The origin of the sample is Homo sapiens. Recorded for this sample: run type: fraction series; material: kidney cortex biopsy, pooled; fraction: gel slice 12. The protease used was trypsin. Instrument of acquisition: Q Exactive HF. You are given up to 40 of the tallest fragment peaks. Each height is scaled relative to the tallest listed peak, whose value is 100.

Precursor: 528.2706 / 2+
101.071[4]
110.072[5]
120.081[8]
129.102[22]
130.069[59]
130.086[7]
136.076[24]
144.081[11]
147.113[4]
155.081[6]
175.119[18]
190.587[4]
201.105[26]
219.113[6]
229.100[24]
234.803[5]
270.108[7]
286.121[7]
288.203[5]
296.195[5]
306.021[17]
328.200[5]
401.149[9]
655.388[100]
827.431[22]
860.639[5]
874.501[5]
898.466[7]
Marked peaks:
- 175.119: y1
- 655.388: y6
- 328.200: y6 2+
- 827.431: y8
- 898.466: y9
- 229.100: b2
- 286.121: b3
- 401.149: b4
- 130.069: a1
- 201.105: a2
- 270.108: internal GDP
Best hit: [Delta:H(2)C(2)]-MAGDPVANVR 0.80
Neutral mass: 1054.527 Da